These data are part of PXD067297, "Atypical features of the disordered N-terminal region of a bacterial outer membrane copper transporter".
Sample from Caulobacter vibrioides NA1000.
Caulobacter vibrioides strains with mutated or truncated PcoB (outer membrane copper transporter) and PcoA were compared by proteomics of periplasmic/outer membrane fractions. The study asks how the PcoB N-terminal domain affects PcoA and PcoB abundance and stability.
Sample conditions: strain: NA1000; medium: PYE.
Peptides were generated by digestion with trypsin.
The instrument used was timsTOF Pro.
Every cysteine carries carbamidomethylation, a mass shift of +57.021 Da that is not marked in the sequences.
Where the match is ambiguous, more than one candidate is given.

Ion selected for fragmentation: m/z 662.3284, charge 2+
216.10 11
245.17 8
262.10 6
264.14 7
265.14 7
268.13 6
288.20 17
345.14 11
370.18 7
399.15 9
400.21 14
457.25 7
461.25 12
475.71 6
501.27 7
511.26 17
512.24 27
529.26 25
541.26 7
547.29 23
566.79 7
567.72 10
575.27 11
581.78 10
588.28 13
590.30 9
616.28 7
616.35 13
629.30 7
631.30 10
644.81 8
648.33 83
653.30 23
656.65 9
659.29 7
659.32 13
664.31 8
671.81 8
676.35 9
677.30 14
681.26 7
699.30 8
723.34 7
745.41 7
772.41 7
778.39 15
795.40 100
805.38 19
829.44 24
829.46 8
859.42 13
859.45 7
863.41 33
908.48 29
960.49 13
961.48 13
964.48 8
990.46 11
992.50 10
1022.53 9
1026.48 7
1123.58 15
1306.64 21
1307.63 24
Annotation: y_2 288.20; y_5 547.29; y_6 648.33; y_7 795.40; y_8 908.48; y_9 1022.53; y_10 1123.58; b_5 529.26; y_6-17 631.30; y_7-17 778.39; b_4-17 399.15; b_5-18 511.26; b_5-17 512.24; b_6-17 659.32
Peptide candidates: {"AQ[+0.9840]TNIFTSGDIR": 0.98}
Calculated mass: 1322.6466 Da | Share of listed intensity explained: 42% | Taxon: Caulobacter vibrioides